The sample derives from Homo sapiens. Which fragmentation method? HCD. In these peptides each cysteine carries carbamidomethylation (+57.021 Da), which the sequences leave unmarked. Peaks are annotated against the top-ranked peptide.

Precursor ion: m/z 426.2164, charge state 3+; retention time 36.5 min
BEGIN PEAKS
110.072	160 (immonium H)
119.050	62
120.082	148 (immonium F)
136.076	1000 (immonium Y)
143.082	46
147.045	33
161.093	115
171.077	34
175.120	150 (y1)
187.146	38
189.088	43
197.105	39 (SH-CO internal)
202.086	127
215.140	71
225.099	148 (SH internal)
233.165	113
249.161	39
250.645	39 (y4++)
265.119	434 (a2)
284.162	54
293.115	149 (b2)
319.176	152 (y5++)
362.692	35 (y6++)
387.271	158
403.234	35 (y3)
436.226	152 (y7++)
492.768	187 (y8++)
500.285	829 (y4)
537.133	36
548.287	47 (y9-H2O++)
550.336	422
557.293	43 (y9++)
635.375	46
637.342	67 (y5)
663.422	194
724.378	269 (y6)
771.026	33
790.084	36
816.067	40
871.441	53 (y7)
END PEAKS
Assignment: YELFSHPVER
Chance of being right: 0.99
Modifications: none
Elemental formula: C59H85N15O17
Theoretical neutral mass: 1275.6248 Da
Precursor mass error: +2.0 ppm
Share of listed intensity explained: 70%
Source protein: Transmembrane protein 231 (TMEM231, Q9H6L2)
Neutral mass: 1275.627 Da